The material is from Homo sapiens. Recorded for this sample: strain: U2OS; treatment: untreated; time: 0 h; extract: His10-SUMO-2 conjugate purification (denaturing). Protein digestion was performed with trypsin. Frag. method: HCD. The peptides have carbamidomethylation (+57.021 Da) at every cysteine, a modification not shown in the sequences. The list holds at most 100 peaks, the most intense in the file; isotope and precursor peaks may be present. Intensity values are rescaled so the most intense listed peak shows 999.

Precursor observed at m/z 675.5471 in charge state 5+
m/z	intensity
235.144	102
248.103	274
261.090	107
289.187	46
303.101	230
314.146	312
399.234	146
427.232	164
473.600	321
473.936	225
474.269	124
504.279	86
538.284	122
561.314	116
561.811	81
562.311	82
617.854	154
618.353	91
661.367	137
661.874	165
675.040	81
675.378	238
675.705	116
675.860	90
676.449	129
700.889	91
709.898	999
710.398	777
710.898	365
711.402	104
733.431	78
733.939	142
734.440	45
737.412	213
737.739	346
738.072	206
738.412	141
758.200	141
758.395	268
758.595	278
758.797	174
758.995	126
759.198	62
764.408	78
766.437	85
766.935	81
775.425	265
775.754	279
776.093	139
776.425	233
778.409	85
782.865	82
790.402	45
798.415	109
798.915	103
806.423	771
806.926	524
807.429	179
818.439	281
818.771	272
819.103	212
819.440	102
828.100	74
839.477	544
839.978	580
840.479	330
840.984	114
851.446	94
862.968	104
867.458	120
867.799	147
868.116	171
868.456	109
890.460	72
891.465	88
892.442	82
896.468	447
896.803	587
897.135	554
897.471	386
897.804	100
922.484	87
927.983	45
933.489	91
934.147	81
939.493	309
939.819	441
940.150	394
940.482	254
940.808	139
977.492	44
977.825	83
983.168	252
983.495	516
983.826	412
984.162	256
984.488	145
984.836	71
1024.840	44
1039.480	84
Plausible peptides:
1) AQNIMESFENPFRMFLPSLGHRAPVSQAAK (0.99)
PTMs: none
Formula: C150H233N43O42S2
Calculated monoisotopic mass: 3372.6860 Da
Explained intensity: 52%
Cleavages seen: 16 of 29
Protein match: Exosome complex component 10 (EXOSC10, Q01780)
Taxon: Homo sapiens
Observed mass: 3372.699 Da
Order taken from the database: A1-N3, P11-R13, M14-F15, G20-V25, S26-Q27, A28-K30
What each peak is: y(3)+ +AAK at 289.187, y(5)+ +SQ at 504.279, y(11)++ at 561.314, y(12)++ +L at 617.854, y(13)++ +S at 661.367, y(14)++ +P at 709.898, y(14)+++ at 473.600, y(15)++ +L at 766.437, y(20)+++ at 737.412, y(21)+++ +N at 775.425, y(22)+++ +E at 818.439, y(23)+++ +F at 867.458, y(24)+++ +S at 896.468, y(25)+++ +E at 939.493, y(26)+++ +M at 983.168, b(3)+ +AQN at 314.146, b(4)+ +I at 427.232, b(13)++ at 782.865, y(4)-H2O+ at 399.234, y(14)-H2O++ at 700.889, y(14)+++ M+1 at 473.936, y(14)+++ M+2 at 474.269, y(11)++ M+1 at 561.811, y(11)++ M+2 at 562.311, y(12)++ M+1 at 618.353, y(13)++ M+1 at 661.874, y(14)++ M+1 at 710.398, y(14)++ M+2 at 710.898, y(14)++ M+3 at 711.402, y(15)++ M+1 at 766.935, y(21)+++ M+1 at 775.754, y(21)+++ M+2 at 776.093, y(21)+++ M+3 at 776.425, y(22)+++ M+1 at 818.771, y(22)+++ M+2 at 819.103, y(22)+++ M+3 at 819.440, y(23)+++ M+1 at 867.799, y(24)+++ M+1 at 896.803, y(24)+++ M+2 at 897.135, y(24)+++ M+3 at 897.471, y(26)+++ M+1 at 983.495, y(26)+++ M+2 at 983.826, y(26)+++ M+3 at 984.162